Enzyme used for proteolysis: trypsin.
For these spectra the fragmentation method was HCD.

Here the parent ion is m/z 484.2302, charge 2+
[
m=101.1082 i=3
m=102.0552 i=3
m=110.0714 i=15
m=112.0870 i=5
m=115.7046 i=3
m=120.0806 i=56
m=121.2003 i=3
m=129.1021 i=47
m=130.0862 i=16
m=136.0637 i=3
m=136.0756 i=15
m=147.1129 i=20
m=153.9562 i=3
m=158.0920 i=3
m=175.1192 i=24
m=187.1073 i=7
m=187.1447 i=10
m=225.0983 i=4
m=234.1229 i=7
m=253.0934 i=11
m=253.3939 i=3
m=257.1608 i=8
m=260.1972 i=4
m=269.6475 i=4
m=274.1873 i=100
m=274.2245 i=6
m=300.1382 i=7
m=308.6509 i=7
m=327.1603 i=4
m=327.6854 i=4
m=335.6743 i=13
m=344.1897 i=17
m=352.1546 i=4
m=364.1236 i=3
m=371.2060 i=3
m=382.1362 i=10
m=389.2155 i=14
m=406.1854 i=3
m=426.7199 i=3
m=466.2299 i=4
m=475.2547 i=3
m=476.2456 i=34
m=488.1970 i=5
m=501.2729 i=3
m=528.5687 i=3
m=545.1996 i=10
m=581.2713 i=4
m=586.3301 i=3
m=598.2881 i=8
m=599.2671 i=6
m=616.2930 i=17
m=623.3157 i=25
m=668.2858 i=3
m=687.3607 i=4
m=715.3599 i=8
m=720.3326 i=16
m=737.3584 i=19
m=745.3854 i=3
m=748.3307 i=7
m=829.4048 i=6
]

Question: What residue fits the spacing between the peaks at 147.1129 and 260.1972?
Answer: The gap amounts to 113.0843; the matching residue is leucine or isoleucine (L/I) at residue mass 113.0841.

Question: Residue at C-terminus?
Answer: Lysine, K.

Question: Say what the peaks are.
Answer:
147.1129 y1
260.1972 y2
586.3301 y4
715.3599 y5
426.7199 y6^2+
253.0934 b2
382.1362 b3
545.1996 b4
129.1021 y1-H2O
130.0862 y1-NH3
364.1236 b3-H2O
225.0983 a2
101.1082 imm. K
102.0552 imm. E
110.0714 imm. H
136.0756 imm. Y

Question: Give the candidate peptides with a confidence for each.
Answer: DHEYYLK
Assignment confidence: very high

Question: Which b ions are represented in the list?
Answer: b2, b3 and b4.

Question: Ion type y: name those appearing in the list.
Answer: y1, y2, y4, y5 and y6.